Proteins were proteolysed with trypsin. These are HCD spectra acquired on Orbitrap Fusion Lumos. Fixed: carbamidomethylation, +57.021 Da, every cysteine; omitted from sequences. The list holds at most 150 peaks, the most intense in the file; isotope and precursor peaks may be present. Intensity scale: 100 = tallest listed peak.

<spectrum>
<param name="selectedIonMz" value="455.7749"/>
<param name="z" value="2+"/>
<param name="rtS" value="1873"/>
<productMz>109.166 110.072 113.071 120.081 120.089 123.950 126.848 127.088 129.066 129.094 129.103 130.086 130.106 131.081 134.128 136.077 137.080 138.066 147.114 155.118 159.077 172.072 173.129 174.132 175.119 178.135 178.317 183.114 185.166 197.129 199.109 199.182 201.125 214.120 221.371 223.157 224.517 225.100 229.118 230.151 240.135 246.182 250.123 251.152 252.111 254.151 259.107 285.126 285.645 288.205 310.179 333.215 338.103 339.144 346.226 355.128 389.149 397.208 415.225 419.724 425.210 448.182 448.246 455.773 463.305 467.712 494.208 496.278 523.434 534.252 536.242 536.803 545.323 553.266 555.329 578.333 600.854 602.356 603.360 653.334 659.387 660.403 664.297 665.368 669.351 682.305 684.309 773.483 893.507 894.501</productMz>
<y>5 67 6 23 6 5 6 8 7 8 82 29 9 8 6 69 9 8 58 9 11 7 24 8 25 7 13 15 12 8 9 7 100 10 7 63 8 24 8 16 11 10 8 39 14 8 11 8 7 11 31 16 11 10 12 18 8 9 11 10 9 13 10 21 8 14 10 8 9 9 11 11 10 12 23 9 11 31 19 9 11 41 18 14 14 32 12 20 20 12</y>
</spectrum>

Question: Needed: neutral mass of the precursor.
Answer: That works out to 909.535 Da: (m/z − 1.00728) × 2.

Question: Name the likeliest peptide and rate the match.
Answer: HILVDSVK - 0.99

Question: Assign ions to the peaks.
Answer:
147.114	y1
246.182	y2
333.215	y3
448.246	y4
660.403	y6
773.483	y7
251.152	b2
463.305	b4
578.333	b5
665.368	b6
129.103	y1-H2O
130.086	y1-NH3
346.226	b3-H2O
223.157	a2
455.773	precursor^2+
415.225	int LVDS
110.072	imm H
130.106	y1-H2O M+1

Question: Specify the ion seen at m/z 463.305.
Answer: Peak m/z 463.305 -> b4: the first 4 residues (HILV), charge 1+.

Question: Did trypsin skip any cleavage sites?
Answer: Missed sites: 0.